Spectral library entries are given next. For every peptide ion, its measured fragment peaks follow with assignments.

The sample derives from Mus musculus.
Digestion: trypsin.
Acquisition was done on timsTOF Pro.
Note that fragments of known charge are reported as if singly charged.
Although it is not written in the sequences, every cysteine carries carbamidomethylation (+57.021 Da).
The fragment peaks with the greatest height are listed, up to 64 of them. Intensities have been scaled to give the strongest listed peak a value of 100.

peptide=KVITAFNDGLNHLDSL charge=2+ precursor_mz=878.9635
296.19:8; 314.20:20; 341.25:5 <b3>; 347.23:6; 356.21:7;
367.19:4; 367.23:9; 375.17:3; 442.30:7 <b4>; 463.26:6;
470.26:3; 476.21:6; 497.28:6; 511.21:3; 513.34:4 <b5>;
584.30:11 <y5>; 614.82:3; 615.29:3; 625.34:4; 626.26:4;
641.85:5; 644.78:4; 681.33:4 <y6-17>; 702.32:3; 712.40:40 <b13(2+)>;
712.88:5; 722.40:3; 779.42:6; 781.42:4; 789.34:4;
799.41:3; 827.42:20; 851.44:4 <y8-17>; 861.43:3; 863.40:4;
868.45:7 <y8>; 876.45:4; 881.10:5; 889.47:7 <b8>; 901.48:7;
967.47:6; 987.45:4; 990.48:4; 997.54:16; 1053.53:7;
1060.59:3; 1098.52:5; 1112.54:9; 1227.59:23; 1229.65:11;
1244.58:4 <y11>; 1310.68:10 <b12>; 1356.63:8; 1374.65:29; 1445.71:6;
1521.78:5 <b14-17>; 1538.80:16 <b14>; 1546.74:20; 1608.85:4; 1737.90:10;
1739.88:13; 1753.91:5; 1755.74:6; 1756.92:100 <prec>
Certainty: very high

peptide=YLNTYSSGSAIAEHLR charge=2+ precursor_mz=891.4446
209.10:4; 249.16:10 <a2>; 277.15:6 <b2>; 311.17:4; 329.17:6;
361.14:5; 391.19:25 <b3>; 403.19:5; 425.26:4 <y3>; 446.24:4;
447.22:11; 448.18:7; 449.21:5; 464.25:4 <a4>; 474.23:6 <b4-18>;
475.23:14; 492.24:11 <b4>; 493.25:12; 531.24:7; 535.21:4;
554.30:15 <y4>; 562.27:5; 583.25:6; 592.28:7; 595.25:5;
611.29:6; 625.34:74 <y5>; 632.29:4; 637.30:12 <b5-18>; 639.28:4;
646.33:6; 655.31:8 <b5>; 707.30:4; 714.34:4; 725.33:4;
726.31:4; 735.85:4; 738.42:24 <y6>; 744.38:4; 772.39:4;
809.46:30 <y7>; 809.91:4 <y15(2+)>; 810.92:13; 852.36:4; 873.93:7;
893.48:5; 896.50:6 <y8>; 897.50:13; 935.51:5 <y9-18>; 953.52:52 <y9>;
1007.53:4; 1040.54:53 <y10>; 1109.58:11 <y11-18>; 1127.58:100 <y11>; 1129.57:8;
1130.60:5; 1290.64:40 <y12>; 1391.69:14 <y13>; 1488.71:15 <y14-17>; 1505.74:40 <y14>;
1505.75:5; 1506.72:5; 1763.86:29; 1781.89:75 <prec>
Certainty: very high

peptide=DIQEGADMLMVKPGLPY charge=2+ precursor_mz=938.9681
258.11:27 <internal-QE>; 279.13:29; 301.18:11; 357.17:22 <b3>; 392.21:11 <y3>;
420.25:10; 421.18:12; 486.21:23 <b4>; 543.23:12 <b5>; 546.29:42 <y5>;
556.22:13; 614.28:16 <b6>; 632.23:16; 674.39:100 <y6>; 725.33:19;
728.30:12; 729.31:49 <b7>; 746.32:14; 758.33:18; 773.46:30 <y7>;
807.89:12; 813.92:12; 814.40:30; 815.90:15 <y15-18(2+)>; 820.41:11;
824.91:14 <y15(2+)>; 825.42:11; 861.35:36; 876.35:13; 876.44:15;
898.40:14; 904.49:84 <y8>; 906.48:23; 934.43:17; 941.03:16;
959.17:16; 973.43:38 <b9>; 975.42:18; 983.56:16; 984.95:13;
1017.58:46 <y9>; 1026.53:11; 1038.48:10; 1070.40:15; 1100.63:10;
1104.46:44 <b10>; 1150.60:11; 1156.51:12; 1203.53:14 <b11>; 1207.63:11;
1253.74:17; 1263.62:27; 1277.64:11; 1304.62:17; 1426.76:20;
1522.76:13; 1566.88:10; 1651.81:14; 1839.93:14; 1857.92:34;
1860.99:16; 1862.90:13; 1879.86:58; 2286.05:30
Certainty: very high

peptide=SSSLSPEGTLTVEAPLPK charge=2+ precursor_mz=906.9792
201.12:10; 226.08:7; 255.08:11; 258.15:14; 268.09:7;
329.18:8; 331.12:12; 357.17:19 <b4-18>; 385.17:11 <internal-PEGT>; 398.20:9;
409.17:11; 409.21:23; 426.20:10; 434.22:10; 444.21:26 <b5-18>;
454.31:12 <y4>; 455.29:14; 462.21:20 <b5>; 488.24:8; 511.28:9;
522.20:8; 525.34:22 <y5>; 538.23:9; 539.25:10; 585.28:7;
621.76:7; 638.31:12; 649.26:8; 654.38:19 <y6>; 665.29:10;
667.37:11 <y13-18(2+)>; 677.37:15; 686.34:16; 687.30:19; 698.90:9;
719.90:20 <y14(2+)>; 753.45:25 <y7>; 791.35:8; 808.43:30; 828.36:8 <b9-18>;
846.39:11 <b9>; 849.39:8; 854.50:18 <y8>; 874.43:11; 898.45:12;
908.78:8; 924.43:9; 925.44:12; 935.48:16; 965.51:8;
982.47:8; 1022.50:11; 1068.63:9 <y10>; 1126.65:16; 1141.56:8 <b12-18>;
1200.64:13; 1255.71:13; 1351.74:100 <y13>; 1354.75:11; 1366.67:15;
1620.88:7 <y16-18>; 1812.88:51; 1812.99:29; 1815.87:19
Certainty: very high